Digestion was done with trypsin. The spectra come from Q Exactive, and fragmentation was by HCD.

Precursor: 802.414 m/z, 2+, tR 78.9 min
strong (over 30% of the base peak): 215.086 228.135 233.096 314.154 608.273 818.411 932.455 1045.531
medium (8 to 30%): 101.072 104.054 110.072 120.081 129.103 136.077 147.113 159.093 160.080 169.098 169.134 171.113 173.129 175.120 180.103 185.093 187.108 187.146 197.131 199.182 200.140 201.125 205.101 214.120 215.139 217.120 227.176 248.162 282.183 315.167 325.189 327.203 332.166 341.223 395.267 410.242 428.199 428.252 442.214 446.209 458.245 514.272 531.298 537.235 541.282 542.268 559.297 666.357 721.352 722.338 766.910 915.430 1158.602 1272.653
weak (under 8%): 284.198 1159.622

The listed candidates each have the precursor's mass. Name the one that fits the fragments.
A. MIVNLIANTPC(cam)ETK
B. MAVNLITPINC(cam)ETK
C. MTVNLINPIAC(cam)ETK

Answer: C (MTVNLINPIAC(cam)ETK). The b and y ion matches total 4 for A, 3 for B and 13 for C.

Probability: 0.99
Explained peaks:
mz,ion
104.054,imm M
129.103,y1-H2O
147.113,y1
173.129,internal-TV-CO
199.182,internal-LI-CO
200.140,internal-NL-CO
201.125,internal-TV
205.101,a2
214.120,internal-VN
215.086,b2-H2O
227.176,internal-LI
228.135,internal-NL
233.096,b2
248.162,y2
282.183,internal-PIA
314.154,b3-H2O
315.167,internal-TVN
325.189,internal-INP
327.203,internal-VNL
332.166,b3
341.223,internal-NLI
428.199,b4-H2O
428.252,internal-TVNL
442.214,internal-PIAC(cam)
446.209,b4
514.272,y9-H2O²⁺
531.298,a5
537.235,y4
541.282,b5-H2O
542.268,b5-NH3
559.297,b5
608.273,y5
721.352,y6
818.411,y7
915.430,y8-NH3
932.455,y8
1045.531,y9
1272.653,y11